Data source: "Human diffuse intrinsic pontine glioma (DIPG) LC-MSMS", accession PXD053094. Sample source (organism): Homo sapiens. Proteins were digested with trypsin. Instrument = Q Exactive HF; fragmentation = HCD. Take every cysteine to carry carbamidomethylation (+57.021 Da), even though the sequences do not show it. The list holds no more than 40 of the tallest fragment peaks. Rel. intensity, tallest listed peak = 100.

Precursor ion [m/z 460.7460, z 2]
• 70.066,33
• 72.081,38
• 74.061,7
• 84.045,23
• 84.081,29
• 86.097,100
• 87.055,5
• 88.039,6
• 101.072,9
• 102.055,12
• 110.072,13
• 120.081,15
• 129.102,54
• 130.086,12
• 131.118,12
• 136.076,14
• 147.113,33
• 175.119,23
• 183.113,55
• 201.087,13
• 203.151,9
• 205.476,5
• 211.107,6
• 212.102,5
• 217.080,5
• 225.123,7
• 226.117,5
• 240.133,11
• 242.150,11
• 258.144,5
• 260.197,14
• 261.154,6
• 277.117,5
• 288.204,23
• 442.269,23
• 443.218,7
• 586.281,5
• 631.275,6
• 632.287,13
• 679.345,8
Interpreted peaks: 147.113: y1 +K, 260.197: y2 +I, 679.345: y6, 242.150: b2 +QL, 129.102: y1-H2O, 130.086: y1-NH3, 225.123: b2-NH3, 101.072: a1, 84.045: immonium Q-NH3, 84.081: immonium K-NH3, 86.097: immonium L/I, 87.055: immonium N
Ranked matches:
1. QLAM[+15.9949]NSIK (prob. 90%)
Modified residues: oxidation on M4 | Elemental formula: C38H69N11O13S | Theoretical neutral mass: 919.4797 Da | Precursor error: -2.4 ppm | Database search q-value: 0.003 | Protein match: Adenosine deaminase 2 (ADA2, Q9NZK5) | Residues: 474-481 | Measured neutral mass: 919.477 Da | Order not fixed by the main ion series: Q1-L2, A3-S6